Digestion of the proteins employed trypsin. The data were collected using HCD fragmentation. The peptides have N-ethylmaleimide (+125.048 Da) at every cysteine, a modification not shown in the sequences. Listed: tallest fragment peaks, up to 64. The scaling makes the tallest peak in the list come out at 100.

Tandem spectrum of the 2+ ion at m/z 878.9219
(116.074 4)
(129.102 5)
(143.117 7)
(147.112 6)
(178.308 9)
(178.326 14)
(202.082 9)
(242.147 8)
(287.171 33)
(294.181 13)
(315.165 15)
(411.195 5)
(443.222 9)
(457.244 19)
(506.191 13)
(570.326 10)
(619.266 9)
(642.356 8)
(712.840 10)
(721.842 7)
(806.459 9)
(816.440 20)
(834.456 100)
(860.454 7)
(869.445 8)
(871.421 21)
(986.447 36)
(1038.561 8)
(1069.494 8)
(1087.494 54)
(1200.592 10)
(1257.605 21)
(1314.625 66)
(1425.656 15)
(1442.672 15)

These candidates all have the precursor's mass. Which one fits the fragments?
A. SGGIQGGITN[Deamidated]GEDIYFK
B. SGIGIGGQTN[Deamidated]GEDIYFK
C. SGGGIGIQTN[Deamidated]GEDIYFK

SGGIQGGITN[Deamidated]GEDIYFK, listed as A. Tally of matched b and y ions: 15 for A, 10 for B and 8 for C.

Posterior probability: 0.99
Fragment assignments:
1314.625 y(12)
1087.494 y(9)
986.447 y(8)
287.171 a(4)
1257.605 y(11)
871.421 y(7)
457.244 y(3)
1442.672 y(13)
1425.656 y(13)-NH3
315.165 b(4)
294.181 y(2)
1200.592 y(10)
570.326 y(4)
712.840 y(13)-H2O++
202.082 b(3)
443.222 b(5)
1069.494 y(9)-H2O
721.842 y(13)++
147.112 y(1)
129.102 y(1)-H2O